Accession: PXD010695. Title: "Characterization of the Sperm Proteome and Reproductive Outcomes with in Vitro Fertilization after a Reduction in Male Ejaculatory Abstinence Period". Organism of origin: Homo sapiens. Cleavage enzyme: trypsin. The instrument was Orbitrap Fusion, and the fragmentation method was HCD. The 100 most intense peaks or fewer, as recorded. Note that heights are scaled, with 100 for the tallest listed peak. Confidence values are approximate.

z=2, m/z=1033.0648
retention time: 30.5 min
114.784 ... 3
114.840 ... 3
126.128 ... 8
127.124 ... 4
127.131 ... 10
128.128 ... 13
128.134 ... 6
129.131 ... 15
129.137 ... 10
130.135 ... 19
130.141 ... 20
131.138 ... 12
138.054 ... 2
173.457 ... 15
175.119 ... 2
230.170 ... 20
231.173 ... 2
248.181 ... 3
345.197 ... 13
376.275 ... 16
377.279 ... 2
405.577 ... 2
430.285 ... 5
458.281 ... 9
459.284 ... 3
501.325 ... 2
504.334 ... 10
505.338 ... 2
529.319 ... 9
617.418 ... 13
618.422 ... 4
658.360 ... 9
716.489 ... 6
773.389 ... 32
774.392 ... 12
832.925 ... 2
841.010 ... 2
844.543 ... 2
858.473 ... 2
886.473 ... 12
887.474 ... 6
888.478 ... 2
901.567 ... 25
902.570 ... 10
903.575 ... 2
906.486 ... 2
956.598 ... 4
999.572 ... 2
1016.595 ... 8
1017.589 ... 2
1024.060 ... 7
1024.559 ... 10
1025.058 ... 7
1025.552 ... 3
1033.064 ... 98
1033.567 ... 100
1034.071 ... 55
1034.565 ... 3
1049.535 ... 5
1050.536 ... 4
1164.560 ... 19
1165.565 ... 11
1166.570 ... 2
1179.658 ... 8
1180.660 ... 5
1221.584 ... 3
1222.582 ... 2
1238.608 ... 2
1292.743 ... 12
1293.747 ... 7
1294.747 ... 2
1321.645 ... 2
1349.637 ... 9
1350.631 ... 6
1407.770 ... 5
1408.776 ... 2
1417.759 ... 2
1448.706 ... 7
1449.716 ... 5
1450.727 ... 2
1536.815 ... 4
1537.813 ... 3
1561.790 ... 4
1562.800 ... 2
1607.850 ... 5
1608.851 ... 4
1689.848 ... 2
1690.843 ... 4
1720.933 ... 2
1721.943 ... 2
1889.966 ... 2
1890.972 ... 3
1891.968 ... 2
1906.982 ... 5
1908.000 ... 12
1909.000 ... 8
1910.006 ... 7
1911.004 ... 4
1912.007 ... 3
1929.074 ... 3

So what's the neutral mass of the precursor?
Mass (neutral) 2064.115 Da, computed as (m/z − 1.00728) × 2.

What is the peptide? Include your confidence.
[+229.1629]-DLAEDLYDGQVLQK[+229.1629], confident

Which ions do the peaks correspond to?
- reporter ion, 126.128
- reporter ion, 127.124
- reporter ion, 127.131
- reporter ion, 128.128
- reporter ion, 128.134
- reporter ion, 129.131
- reporter ion, 129.137
- reporter ion, 130.135
- reporter ion, 130.141
- reporter ion, 131.138
- cleaved tag, 230.170
- cleaved tag iso1, 231.173
- b1+, 345.197
- y1+, 376.275
- y1+ iso1, 377.279
- a2+, 430.285
- b2+, 458.281
- b2+ iso1, 459.284
- a3+, 501.325
- y2+, 504.334
- y2+ iso1, 505.338
- b3+, 529.319
- y3+, 617.418
- y3+ iso1, 618.422
- b4+, 658.360
- y4+, 716.489
- b5+, 773.389
- b5+ iso1, 774.392
- y5+, 844.543
- a6+, 858.473
- b6+, 886.473
- b6+ iso1, 887.474
- b6+ iso2, 888.478
- y6+, 901.567
- y6+ iso1, 902.570
- y6+ iso2, 903.575
- y7-NH3+, 999.572
- y7+, 1016.595
- p-H2O++, 1024.060
- p-H2O++ iso1, 1024.559
- p-H2O++ iso2, 1025.058
- p-H2O++ iso3, 1025.552
- p++, 1033.064
- p++ iso1, 1033.567
- p++ iso2, 1034.071
- p++ iso3, 1034.565
- b7+, 1049.535
- b7+ iso1, 1050.536
- b8+, 1164.560
- b8+ iso1, 1165.565
- b8+ iso2, 1166.570
- y8+, 1179.658
- y8+ iso1, 1180.660
- b9+, 1221.584
- b9+ iso1, 1222.582
- y9+, 1292.743
- y9+ iso1, 1293.747
- y9+ iso2, 1294.747
- a10+, 1321.645
- b10+, 1349.637
- b10+ iso1, 1350.631
- y10+, 1407.770
- y10+ iso1, 1408.776
- b11+, 1448.706
- b11+ iso1, 1449.716
- b11+ iso2, 1450.727
- y11+, 1536.815
- y11+ iso1, 1537.813
- b12+, 1561.790
- b12+ iso1, 1562.800
- y12+, 1607.850
- y12+ iso1, 1608.851
- b13+, 1689.848
- y13+, 1720.933
- y13+ iso1, 1721.943

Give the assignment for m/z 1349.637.
m/z 1349.637 = b10+; the first 10 residues (DLAEDLYDGQ), charge 1+.

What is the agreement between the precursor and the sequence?
The calculated m/z is 1033.0645, so the error is +0.3 ppm.

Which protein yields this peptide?
Alpha-parvin (PARVA, Q9NVD7), residues 118 to 131.

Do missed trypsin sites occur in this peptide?
There are none.